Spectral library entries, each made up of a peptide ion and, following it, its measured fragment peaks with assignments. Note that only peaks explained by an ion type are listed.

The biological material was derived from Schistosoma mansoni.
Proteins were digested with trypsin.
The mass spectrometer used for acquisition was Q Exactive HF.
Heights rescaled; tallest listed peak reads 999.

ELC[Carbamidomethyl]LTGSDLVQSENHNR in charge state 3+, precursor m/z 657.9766
159.08 42 internal TG
175.12 74 y1
201.12 28 internal DL-CO
215.14 387 a2
225.12 97 b2-H2O
228.13 30 internal VQ
229.12 25 internal DL
242.08 51 internal GSD-H2O
243.13 63 b2
246.11 15 internal TGS
246.13 259 internal LC[Carbamidomethyl]-CO
260.09 81 internal GSD
274.12 74 internal LC[Carbamidomethyl]
289.16 84 y2
316.15 34 internal SDL
361.13 97 internal TGSD
373.17 60 internal GSDL
375.17 86 a3
385.15 381 b3-H2O
403.16 100 b3
426.22 73 y3
432.19 14 internal C[Carbamidomethyl]LTG
523.24 20 y4-NH3
540.26 195 y4
599.29 37 b5-H2O
656.31 67 b6-H2O
669.31 152 y5
678.32 32 y12++
728.84 34 y13++
738.33 18 y6-H2O
739.31 69 y6-NH3
756.34 672 y6
785.38 14 y14++
866.39 116 y7-H2O
867.37 228 y7-NH3
884.40 999 y7
966.44 39 y8-NH3
983.46 553 y8
1096.55 213 y9
1211.58 75 y10
1298.61 56 y11
1338.61 16 y12-NH3
1355.63 183 y12
1456.68 116 y13
Reliability: 99%

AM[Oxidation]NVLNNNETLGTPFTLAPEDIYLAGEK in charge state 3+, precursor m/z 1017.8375
217.13 100 internal PF-CO
219.08 29 b2
245.13 51 internal PF
328.16 236 internal TPF-H2O
333.12 34 b3
342.13 35 internal PED
346.18 77 internal TPF
404.22 22 y4
432.19 46 b4
455.21 40 internal PEDI
481.27 19 b5-CH4SO
517.29 33 y5
530.30 35 internal PFTLA
545.28 72 b5
618.28 46 internal PEDIY
680.36 81 y6
793.44 41 y7
908.47 46 y8
1100.47 44 b10-NH3
1134.56 999 y10
1205.60 317 y11
1318.69 37 y12
1388.66 57 b13
1419.73 77 y13
1646.83 35 y15-NH3
1663.85 129 y15
Reliability: 99%